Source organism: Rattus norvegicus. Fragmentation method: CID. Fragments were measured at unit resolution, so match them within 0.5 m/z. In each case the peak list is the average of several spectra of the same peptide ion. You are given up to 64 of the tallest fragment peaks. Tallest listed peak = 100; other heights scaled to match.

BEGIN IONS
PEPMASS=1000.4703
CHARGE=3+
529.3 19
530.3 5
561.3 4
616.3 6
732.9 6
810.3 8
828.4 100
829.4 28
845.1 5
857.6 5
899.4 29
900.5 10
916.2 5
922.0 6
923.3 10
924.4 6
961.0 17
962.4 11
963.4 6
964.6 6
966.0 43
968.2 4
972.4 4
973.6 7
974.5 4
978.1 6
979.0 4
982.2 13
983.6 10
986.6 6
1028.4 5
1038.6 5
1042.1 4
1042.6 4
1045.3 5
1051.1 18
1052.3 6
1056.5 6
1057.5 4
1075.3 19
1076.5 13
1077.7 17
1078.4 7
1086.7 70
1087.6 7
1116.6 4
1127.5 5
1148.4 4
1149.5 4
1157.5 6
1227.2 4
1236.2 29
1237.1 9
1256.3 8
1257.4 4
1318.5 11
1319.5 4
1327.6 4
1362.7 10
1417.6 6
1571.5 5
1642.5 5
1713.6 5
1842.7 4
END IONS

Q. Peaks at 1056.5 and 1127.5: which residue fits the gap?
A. Delta = 71.0; match: alanine (A) (residue mass 71.0).

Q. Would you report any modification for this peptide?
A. No modifications to list.

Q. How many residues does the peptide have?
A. 29 residues in total.

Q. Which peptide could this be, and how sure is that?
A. VLSSTINNQVAEADEAAEEEAPDSPGVEK (99%)

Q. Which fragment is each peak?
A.
529.3 → y5
616.3 → y6
828.4 → y8
899.4 → y9
1028.4 → y10
1157.5 → y11
972.4 → y19^2
1256.3 → y24^2
1056.5 → b10
1127.5 → b11
1327.6 → b13
857.6 → b17^2
1842.7 → b18
922.0 → b18^2
986.6 → b19^2
1051.1 → b20^2
1086.7 → b21^2
1236.2 → b24^2
1362.7 → b27^2
810.3 → y8-18
1038.6 → b10-18
1042.1 → b20-18^2
1227.2 → b24-18^2
1077.7 → b21-18^2 or y21-17^2
530.3 → y5+i
900.5 → y9+i
1057.5 → b10+i